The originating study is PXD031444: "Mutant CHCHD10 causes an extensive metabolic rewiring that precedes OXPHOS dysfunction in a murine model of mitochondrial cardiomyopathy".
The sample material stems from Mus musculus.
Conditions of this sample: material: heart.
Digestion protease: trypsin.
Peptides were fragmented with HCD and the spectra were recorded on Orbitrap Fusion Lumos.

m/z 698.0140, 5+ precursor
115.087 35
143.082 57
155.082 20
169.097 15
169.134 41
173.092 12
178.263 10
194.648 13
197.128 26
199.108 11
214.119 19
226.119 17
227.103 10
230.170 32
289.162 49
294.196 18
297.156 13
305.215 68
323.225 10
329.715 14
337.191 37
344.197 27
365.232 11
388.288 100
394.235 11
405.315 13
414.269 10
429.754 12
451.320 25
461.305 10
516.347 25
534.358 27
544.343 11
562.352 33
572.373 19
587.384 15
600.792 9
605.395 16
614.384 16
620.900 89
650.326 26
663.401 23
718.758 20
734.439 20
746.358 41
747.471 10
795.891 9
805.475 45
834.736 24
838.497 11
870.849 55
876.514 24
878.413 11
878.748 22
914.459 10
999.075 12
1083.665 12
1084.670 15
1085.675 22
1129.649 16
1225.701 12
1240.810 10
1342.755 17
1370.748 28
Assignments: y1 (451.320); y2 (614.384); y4(2+) (572.373); y5(2+) (620.900); y5(3+) (414.269); y13(3+) (718.758); y15(3+) (805.475); y16(3+) (838.497); y17(3+) (870.849); b2 (143.082); b3 (214.119); b5 (747.471); b6 (876.514); b4-18 (297.156); b5-18(2+) (365.232); b6-18(2+) (429.754); a2 (115.087); internal-PVF (344.197); internal-ATK[TMTpro]-18 (587.384); internal-ATK[TMTpro] (605.395); internal-TK[TMTpro]E (663.401); internal-ATK[TMTpro]E (734.439); whole tag (305.215)
Peptide: AAATK[TMTpro]EPVFIPRPGITYEPPK[TMTpro]YK[TMTpro]
Confidence: very strong
Elemental formula: C146[13C]21H264N32[15N]6O41; Theoretical neutral mass: 3485.0268 Da; Share of listed intensity explained: 43%; Bond coverage: 11 of 22; Source protein: Myosin-binding protein C, cardiac-type (Mybpc3, O70468); Location: 1147-1169; Observed mass: 3485.034 Da; Residues the ladder does not order: T4-K5, F9-I10, P11-E18, P20-K21